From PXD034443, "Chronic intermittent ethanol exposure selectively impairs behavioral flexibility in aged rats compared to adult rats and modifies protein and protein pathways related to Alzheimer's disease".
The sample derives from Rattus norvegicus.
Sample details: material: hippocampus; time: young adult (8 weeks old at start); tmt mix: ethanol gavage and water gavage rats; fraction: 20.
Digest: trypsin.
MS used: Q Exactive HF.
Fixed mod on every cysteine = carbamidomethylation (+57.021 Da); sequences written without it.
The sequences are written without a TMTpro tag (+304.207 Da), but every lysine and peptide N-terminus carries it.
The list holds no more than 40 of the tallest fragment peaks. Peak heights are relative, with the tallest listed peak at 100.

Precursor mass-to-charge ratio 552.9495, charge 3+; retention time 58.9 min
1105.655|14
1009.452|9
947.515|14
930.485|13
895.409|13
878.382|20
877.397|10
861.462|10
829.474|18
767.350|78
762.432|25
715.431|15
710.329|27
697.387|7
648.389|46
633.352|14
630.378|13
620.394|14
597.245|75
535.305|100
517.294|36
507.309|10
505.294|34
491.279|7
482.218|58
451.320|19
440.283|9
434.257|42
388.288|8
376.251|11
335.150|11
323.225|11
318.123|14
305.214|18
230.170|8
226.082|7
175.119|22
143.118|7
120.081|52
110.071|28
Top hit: ETLNQGLDFCR (confident)
Modifications: only the fixed ones
Chemical formula: C64[13C]7H114N18[15N]2O23S
Monoisotopic mass: 1655.8262 Da
Precursor mass error: +0.3 ppm
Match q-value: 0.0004
Protein's organism: Rattus norvegicus
Neutral mass: 1655.827 Da
Explained peaks:
ion	m/z
imm. F	120.081
y1	175.119
whole tag	305.214
y2-NH3	318.123
y2	335.150
b1	434.257
y3	482.218
a2	507.309
b2-H2O	517.294
b2	535.305
y4	597.245
a3	620.394
b3-H2O	630.378
b3	648.389
y5	710.329
b4	762.432
y6	767.350
y7-H2O	877.397
y7-NH3	878.382
y7	895.409
b6-NH3	930.485
b6	947.515
y8	1009.452